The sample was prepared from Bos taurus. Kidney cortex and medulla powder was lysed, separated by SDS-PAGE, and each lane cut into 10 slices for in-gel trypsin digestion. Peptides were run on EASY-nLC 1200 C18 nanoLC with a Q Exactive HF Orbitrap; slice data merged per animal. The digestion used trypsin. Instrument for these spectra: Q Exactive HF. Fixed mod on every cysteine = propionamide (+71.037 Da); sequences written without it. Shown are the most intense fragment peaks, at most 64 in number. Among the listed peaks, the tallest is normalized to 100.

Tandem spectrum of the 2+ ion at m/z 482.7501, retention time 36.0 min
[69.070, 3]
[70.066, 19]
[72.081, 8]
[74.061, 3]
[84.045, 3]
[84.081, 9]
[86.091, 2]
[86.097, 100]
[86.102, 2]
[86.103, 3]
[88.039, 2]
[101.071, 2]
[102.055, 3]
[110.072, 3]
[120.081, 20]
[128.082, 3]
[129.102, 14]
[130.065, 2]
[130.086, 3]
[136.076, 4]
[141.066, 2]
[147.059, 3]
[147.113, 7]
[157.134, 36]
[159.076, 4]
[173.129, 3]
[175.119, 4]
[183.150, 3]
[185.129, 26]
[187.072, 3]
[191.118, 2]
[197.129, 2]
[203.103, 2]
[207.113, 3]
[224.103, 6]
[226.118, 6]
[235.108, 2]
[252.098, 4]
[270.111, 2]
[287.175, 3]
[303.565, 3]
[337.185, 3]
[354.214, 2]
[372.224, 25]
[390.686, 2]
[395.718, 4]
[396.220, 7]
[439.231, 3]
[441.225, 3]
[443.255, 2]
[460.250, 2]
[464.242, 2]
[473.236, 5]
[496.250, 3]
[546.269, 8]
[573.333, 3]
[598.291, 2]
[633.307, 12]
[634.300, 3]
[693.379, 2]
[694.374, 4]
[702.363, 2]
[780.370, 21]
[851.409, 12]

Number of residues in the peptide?
It has 8 residues.

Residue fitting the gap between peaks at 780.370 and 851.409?
The peaks are 71.039 apart, matching alanine (A) with residue mass 71.037.

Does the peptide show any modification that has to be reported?
No.

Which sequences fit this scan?
IAFSCPQK
Match probability: 0.99
Runners-up: none

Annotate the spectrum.
immonium P 70.066
immonium Q-NH3 84.045
immonium K-NH3 84.081
immonium L/I 86.097
immonium Q 101.071
immonium F 120.081
y1-H2O 129.102
y1-NH3 130.086
y1 147.113
a2 157.134
b2 185.129
internal FS-CO 207.113
internal PQ 226.118
internal FS 235.108
y3-H2O 354.214
y3 372.224
y6²⁺ 390.686
y4 546.269
y5 633.307
y6 780.370
y7 851.409

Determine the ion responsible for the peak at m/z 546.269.
m/z: 546.269 | Ion: y4 | Description: the last 4 residues (CPQK), charge 1+

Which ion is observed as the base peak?
The peak at m/z 86.097 belongs to immonium L/I, i.e. the immonium ion of leucine or isoleucine.

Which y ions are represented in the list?
y1, y3, y4, y5, y6 and y7.

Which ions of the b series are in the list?
b2.